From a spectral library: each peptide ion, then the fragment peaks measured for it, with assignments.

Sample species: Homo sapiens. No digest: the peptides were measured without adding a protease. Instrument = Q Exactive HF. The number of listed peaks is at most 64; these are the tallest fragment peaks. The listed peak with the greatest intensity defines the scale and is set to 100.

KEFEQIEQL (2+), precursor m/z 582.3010
83.6893: 17;
84.0450: 42 immonium E-H2O;
84.0813: 27 immonium K-NH3;
86.0970: 100 immonium L/I;
101.0714: 35 immonium Q;
102.0553: 32 immonium E;
105.0340: 3;
110.0718: 3;
120.0810: 9 immonium F;
129.0659: 15;
129.1024: 18;
130.7639: 18;
130.7728: 9;
132.1021: 33 y1;
136.0758: 15;
147.0764: 3;
149.0599: 4;
197.1287: 13;
240.0981: 29 internal EQ-H2O;
240.1343: 10 b2-H2O;
242.1497: 52 y2-H2O;
243.1335: 58 y2-NH3;
258.1086: 14 internal EQ;
258.1442: 3 b2;
260.1604: 21 y2;
277.1183: 5 internal EF;
295.1654: 7;
308.1622: 3;
329.1482: 3;
331.6602: 9 b5++;
354.1651: 27;
365.6931: 4;
369.1770: 5;
371.1930: 11 y3-H2O;
372.1760: 19 y3-NH3;
386.5859: 2;
405.1767: 13 internal FEQ;
405.2129: 10 b3;
432.8127: 3;
478.7857: 6;
514.0097: 3;
516.2454: 10 b4-H2O;
518.2622: 3 internal FEQI;
523.0362: 3;
534.2560: 13 b4;
539.2943: 3;
548.7307: 3;
551.2833: 5;
556.3196: 3;
598.3135: 3;
629.3304: 4;
644.3045: 11 b5-H2O;
645.2917: 15 b5-NH3;
662.3145: 78 b5;
747.4020: 18 a6;
757.3820: 5 b6-H2O;
758.3777: 12 b6-NH3;
775.3987: 83 b6;
837.4902: 5;
869.5092: 13;
886.4164: 7;
904.4416: 54 b7;
969.0417: 4;
1032.4951: 4 b8
Estimated probability: 99%

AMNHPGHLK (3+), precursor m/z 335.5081
70.0658: 12 immonium P;
83.6652: 5;
83.6722: 15;
84.0813: 35 immonium K-NH3;
86.0969: 27 immonium L/I;
100.1123: 7;
104.0531: 16 immonium M;
110.0715: 49 immonium H;
127.0866: 75;
129.1024: 28 y1-H2O;
130.0863: 15 y1-NH3;
130.7244: 5;
130.7334: 14;
130.7496: 6;
138.0663: 5;
146.1175: 9;
175.0898: 29 a2;
188.0916: 9;
207.9516: 3;
217.0643: 3;
224.1141: 9;
225.9414: 21;
235.0823: 26;
246.0908: 3;
251.1488: 6;
252.1088: 29;
258.9955: 30;
259.9803: 4;
260.1966: 9 y2;
276.1687: 4 y5++;
277.9898: 7;
292.1397: 18 internal HPG;
293.2178: 22;
317.0951: 3;
318.1329: 6;
318.1705: 7;
326.6860: 4;
349.6902: 3;
365.1385: 6;
366.1228: 3;
377.2294: 7;
383.1487: 11 internal MNH;
393.2051: 8 y7-NH3++;
397.2544: 7 y3;
405.2232: 21 internal PGHL;
423.2346: 7;
454.2759: 8 y4;
458.7271: 9 y8-NH3++;
467.7391: 5;
522.9529: 3;
543.2432: 3;
551.3290: 100 y5;
646.2872: 4;
653.3605: 3;
669.2089: 17;
669.3198: 16;
669.3685: 9;
671.1982: 22;
671.3201: 29;
674.2829: 3;
688.3867: 17 y6;
802.4286: 20 y7;
933.4706: 20 y8;
1016.4725: 3
Estimated probability: 99%

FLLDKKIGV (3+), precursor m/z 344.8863
72.0815: 5 immonium V;
83.6698: 1;
83.6774: 4;
83.6832: 2;
84.0814: 3 immonium K-NH3;
86.0970: 45 immonium L/I;
93.1475: 1;
103.0547: 1;
105.1539: 1;
118.0865: 1 y1;
120.0811: 100 immonium F;
129.1025: 8;
130.7302: 2;
130.7439: 9;
130.7561: 3;
175.1078: 4 y2;
199.1805: 17 internal LL-CO;
201.1235: 2;
226.1188: 2;
227.1759: 1 internal LL;
233.1648: 14 a2;
244.1293: 4 internal DK;
257.1974: 1 internal KK;
261.1604: 1 b2;
264.1808: 2 y5-NH3++;
272.6945: 2 y5++;
291.1956: 4;
330.2076: 6 y6++;
372.2239: 5 internal DKK;
416.2867: 6 y4;
443.7921: 2;
467.2971: 2;
470.2974: 1 internal LLDK;
485.3073: 6 internal LDKK;
522.9949: 2;
542.3315: 2;
544.3815: 6 y5;
598.3936: 2;
655.4158: 2;
659.4098: 31 y6;
673.4210: 2;
772.4902: 47 y7;
786.5067: 4;
851.3235: 2;
885.5773: 23 y8
Estimated probability: 99%